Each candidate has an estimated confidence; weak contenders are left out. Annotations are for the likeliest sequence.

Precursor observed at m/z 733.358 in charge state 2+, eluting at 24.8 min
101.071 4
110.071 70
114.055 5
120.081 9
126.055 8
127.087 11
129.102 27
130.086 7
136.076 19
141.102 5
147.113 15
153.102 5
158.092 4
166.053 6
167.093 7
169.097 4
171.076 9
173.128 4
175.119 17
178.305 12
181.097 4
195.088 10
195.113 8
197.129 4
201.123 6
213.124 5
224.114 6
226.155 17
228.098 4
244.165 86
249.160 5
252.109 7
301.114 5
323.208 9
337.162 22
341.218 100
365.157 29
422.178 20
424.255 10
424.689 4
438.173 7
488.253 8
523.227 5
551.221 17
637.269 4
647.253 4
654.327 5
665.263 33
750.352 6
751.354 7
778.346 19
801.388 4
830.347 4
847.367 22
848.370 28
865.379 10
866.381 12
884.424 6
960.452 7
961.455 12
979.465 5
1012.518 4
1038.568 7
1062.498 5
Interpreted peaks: 147.113 y1, 244.165 y2, 341.218 y3, 488.253 y4, 114.055 b1, 171.076 b2, 228.098 b3, 365.157 b4, 422.178 b5, 551.221 b6, 665.263 b7, 778.346 b8, 865.379 b9, 129.102 y1-H2O, 130.086 y1-NH3, 226.155 y2-H2O, 323.208 y3-H2O, 424.255 y4-CH4SO, 647.253 b7-H2O, 847.367 b9-H2O, 960.452 b10-H2O, 337.162 a4, 523.227 a6, 637.269 a7, 750.352 a8, 167.093 internal-GH-CO, 173.128 internal-IS-CO, 195.088 internal-GH, 195.113 internal-PP, 201.123 internal-IS, 252.109 internal-GGH, 301.114 internal-GEN, 438.173 internal-HGEN, 110.071 imm. H
Putative IDs:
- [Acetyl]-AGGHGENISIM[Oxidation]PPK, probability 99%
Modifications: acetylation on the N-terminus and oxidation on M11 | Intensity explained: 73% | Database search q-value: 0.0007 | Protein match: RRM domain-containing protein (O3P69_016372, A0AAW0TDX0) | Species: Scylla paramamosain | Order not shown by the fragments: none

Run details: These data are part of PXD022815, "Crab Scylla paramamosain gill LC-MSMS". Sampled organism(s): Scylla paramamosain. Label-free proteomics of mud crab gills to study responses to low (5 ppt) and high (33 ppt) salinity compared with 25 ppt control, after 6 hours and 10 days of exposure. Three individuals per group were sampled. Enzyme used for proteolysis: trypsin. Spectra were acquired by HCD fragmentation; the instrument was Orbitrap Fusion Lumos.